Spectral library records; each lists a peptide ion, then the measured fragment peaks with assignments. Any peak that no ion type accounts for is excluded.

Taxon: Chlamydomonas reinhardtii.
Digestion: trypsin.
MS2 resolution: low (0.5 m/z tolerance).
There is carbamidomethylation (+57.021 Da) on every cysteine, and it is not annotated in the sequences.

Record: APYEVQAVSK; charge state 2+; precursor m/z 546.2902
#1 945.57:48 b9
#2 924.54:119 y8 iso1
#3 923.57:347 y8
#4 858.49:66 b8
#5 761.43:122 y7 iso1
#6 760.48:221 y7
#7 688.44:47 b6
#8 632.45:87 y6 iso1
#9 631.42:302 y6
#10 560.29:47 b5
#11 537.46:730 precursor-H2O++
#12 532.32:165 y5
#13 515.39:60 y5-NH3
#14 510.98:999 y9++
#15 461.36:330 b4
#16 404.26:83 y4
#17 332.15:47 b3
#18 234.18:76 y2
Confidence: secure, 99%

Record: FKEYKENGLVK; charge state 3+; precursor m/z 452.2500
#1 787.51:25 y7
#2 696.43:30 b5
#3 660.39:39 y6 iso1
#4 659.38:100 y6
#5 604.59:403 y10++
#6 568.27:42 b4
#7 540.54:566 y9++
#8 531.49:999 y9-H2O++
#9 530.44:71 y5
#10 476.03:424 y8++
#11 416.38:46 y4
#12 406.28:32 b3 iso1
#13 405.25:110 b3
#14 403.40:125 y10+++
#15 394.39:57 y7++
#16 276.22:122 b2
#17 246.21:32 y2
#18 147.12:43 y1
Confidence: secure, 99%